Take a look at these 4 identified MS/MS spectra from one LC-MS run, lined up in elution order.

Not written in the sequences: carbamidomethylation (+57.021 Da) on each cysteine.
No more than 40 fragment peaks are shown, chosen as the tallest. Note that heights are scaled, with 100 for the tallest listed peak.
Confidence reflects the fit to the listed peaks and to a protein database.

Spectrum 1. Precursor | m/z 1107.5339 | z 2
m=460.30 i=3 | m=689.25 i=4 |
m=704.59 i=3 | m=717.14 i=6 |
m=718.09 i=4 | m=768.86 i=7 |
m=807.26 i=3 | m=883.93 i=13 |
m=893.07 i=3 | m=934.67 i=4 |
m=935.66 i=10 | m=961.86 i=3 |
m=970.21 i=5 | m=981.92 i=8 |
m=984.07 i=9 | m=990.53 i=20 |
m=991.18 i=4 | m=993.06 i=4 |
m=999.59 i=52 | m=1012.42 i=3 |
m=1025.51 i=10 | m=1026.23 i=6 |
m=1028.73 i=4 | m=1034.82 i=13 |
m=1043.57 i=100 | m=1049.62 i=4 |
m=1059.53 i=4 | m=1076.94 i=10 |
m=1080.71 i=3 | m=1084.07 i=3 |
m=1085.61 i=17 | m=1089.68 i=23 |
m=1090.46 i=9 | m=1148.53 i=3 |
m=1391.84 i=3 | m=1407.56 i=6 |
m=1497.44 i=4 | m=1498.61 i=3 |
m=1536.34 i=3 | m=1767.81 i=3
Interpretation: SESRQERYEIEETETVTK
Certainty: confident, 99%
Explained intensity: 39% | Bonds covered: 8 of 17 | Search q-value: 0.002 | Residues whose order the peaks leave open: S1-E2, S3-R4, Q5-E6, R7-E11, T13-E14, T15-V16
Explained peaks: y16²⁺ = 999.59; y16-H2O²⁺ = 990.53; b17²⁺ = 1034.82; b14²⁺ = 883.93; b17-H2O²⁺ = 1025.51; b16²⁺ = 984.07; b12²⁺ = 768.86; b11 = 1407.56; b6 = 717.14; y12 = 1497.44; a6 = 689.25; b9-NH3 = 1148.53; y12 M+1 = 1498.61; b4 = 460.30; y7 = 807.26

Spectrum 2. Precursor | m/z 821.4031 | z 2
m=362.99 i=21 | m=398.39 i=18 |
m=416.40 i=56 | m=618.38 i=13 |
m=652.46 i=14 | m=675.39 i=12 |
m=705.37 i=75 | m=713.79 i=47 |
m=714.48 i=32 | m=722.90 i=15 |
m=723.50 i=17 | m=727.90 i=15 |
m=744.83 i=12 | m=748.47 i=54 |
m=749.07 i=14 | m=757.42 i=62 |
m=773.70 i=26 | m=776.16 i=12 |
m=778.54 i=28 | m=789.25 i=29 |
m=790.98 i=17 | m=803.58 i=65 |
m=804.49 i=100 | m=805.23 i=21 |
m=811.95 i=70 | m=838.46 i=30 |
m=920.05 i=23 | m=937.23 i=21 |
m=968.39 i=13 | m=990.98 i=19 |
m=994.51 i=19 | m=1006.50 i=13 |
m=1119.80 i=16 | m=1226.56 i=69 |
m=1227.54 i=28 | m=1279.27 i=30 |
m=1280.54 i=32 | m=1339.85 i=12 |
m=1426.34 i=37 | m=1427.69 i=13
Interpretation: SKFCEADVSSDLRK
Certainty: confident, 99%
Explained intensity: 57% | Bonds covered: 10 of 13 | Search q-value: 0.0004 | Residues whose order the peaks leave open: S1-K2, S10-D11, L12-R13
Explained peaks: y7 = 804.49; y6 = 705.37; prec-H2O²⁺ = 811.95; b11 = 1226.56; y3 = 416.40; b13²⁺ = 748.47; y12²⁺ = 713.79; y12 = 1426.34; b7 = 838.46; b11 M+1 = 1227.54; b3 = 362.99; b8 = 937.23; y3-H2O = 398.39; b6 = 723.50; y10 = 1119.80; b5 = 652.46; y5 = 618.38; b9-H2O = 1006.50

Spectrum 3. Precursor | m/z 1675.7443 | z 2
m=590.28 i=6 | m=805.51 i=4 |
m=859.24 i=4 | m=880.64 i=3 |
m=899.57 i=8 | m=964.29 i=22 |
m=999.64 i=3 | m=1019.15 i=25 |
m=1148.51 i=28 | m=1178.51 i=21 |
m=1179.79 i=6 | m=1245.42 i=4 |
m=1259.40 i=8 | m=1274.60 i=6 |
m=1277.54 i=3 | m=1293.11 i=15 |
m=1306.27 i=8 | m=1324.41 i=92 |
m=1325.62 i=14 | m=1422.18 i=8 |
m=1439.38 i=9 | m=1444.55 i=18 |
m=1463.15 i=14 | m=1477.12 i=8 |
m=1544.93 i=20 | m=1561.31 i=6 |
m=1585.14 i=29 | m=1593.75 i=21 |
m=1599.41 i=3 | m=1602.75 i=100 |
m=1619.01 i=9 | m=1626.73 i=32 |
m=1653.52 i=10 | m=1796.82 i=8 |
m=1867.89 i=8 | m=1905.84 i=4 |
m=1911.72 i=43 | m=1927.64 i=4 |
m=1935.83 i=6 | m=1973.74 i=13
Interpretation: LAKEYEATLEECCAKDDPHACYSTVFDK
Certainty: fairly confident, 90%
Explained intensity: 58% | Bonds covered: 10 of 27 | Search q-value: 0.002 | Residues whose order the peaks leave open: A2-E10, C12-K15, P18-A20, Y22-F26
Explained peaks: b27²⁺ = 1602.75; y11 = 1324.41; b16 = 1911.72; b10 = 1148.51; y8 = 1019.15; b27-H2O²⁺ = 1593.75; b26²⁺ = 1544.93; y12 = 1439.38; y27²⁺ = 1619.01; y11-H2O = 1306.27; b11-H2O = 1259.40; b15 = 1796.82; y7 = 859.24; b11 = 1277.54

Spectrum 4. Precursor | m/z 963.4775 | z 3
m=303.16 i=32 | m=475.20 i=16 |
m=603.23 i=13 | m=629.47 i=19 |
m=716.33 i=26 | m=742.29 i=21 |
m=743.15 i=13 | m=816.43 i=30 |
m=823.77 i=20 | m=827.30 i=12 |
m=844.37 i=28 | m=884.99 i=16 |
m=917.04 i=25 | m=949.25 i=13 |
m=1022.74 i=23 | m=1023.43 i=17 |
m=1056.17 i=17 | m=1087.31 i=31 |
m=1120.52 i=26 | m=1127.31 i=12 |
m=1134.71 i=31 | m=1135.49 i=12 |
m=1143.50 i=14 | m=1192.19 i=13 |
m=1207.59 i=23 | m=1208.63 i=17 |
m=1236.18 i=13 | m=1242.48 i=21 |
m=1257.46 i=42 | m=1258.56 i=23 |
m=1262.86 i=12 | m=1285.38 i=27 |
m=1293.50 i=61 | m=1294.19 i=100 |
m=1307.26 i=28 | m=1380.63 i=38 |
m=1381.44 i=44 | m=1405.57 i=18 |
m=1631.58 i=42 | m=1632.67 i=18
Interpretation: KFACNGTVIEHPEYGEVIQLQGDQR
Certainty: confident, 99%
Explained intensity: 72% | Bonds covered: 15 of 24 | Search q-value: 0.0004 | Residues whose order the peaks leave open: A3-N5, G6-I9, P12-E13, G15-E16, V17-I18, Q24-R25
Explained peaks: b23²⁺ = 1293.50; y14 = 1631.58; b11 = 1257.46; y24²⁺ = 1380.63; y2 = 303.16; y20²⁺ = 1134.71; b19²⁺ = 1087.31; y14²⁺ = 816.43; y7 = 844.37; y23²⁺ = 1307.26; y6 = 716.33; b10 = 1120.52; b16²⁺ = 917.04; b21²⁺ = 1207.59; b11 M+1 = 1258.56; b18²⁺ = 1022.74; y11 = 1242.48; b13²⁺ = 742.29; b14²⁺ = 823.77; b11²⁺ = 629.47; y14 M+1 = 1632.67; y12 = 1405.57; y4 = 475.20; y15²⁺ = 884.99; b20²⁺ = 1143.50; y5 = 603.23; y16²⁺ = 949.25; b22²⁺ = 1236.18; y7-NH3 = 827.30

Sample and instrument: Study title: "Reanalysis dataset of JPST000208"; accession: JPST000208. Origin (species): Homo sapiens. Sample details: material: cultured cells; health: colorectal cancer; mixed cell lines: SW480 (non-metastatic) and SW620 (metastatic). Proteins were subjected to digestion with trypsin. Instrument: LTQ Orbitrap Velos. Fragment m/z values are accurate only to about 0.5.